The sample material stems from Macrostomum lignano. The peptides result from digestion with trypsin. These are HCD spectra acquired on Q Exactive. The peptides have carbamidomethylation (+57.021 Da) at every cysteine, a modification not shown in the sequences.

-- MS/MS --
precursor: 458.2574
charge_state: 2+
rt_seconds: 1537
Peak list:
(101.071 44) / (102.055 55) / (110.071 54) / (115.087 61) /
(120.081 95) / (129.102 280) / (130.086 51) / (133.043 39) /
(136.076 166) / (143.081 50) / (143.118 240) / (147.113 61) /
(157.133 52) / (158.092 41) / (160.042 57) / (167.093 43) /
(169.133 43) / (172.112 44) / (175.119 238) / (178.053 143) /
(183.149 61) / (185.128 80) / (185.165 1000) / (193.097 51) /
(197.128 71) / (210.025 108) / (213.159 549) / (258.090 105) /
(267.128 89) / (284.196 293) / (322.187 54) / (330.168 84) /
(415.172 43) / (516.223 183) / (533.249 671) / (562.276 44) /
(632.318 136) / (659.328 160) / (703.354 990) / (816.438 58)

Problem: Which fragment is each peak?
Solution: 175.12: y1, 533.25: y4, 267.13: y4²⁺, 632.32: y5, 703.35: y6, 816.44: y7, 213.16: b2, 284.20: b3, 158.09: y1-NH3, 516.22: y4-NH3, 185.17: a2, 157.13: IA-CO internal, 169.13: VP-CO internal, 185.13: IA internal, 197.13: VP internal, 258.09: PC internal, 133.04: imm(C(cam))

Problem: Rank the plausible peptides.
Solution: VIAVPCTR
How sure: 99%
Also possible: -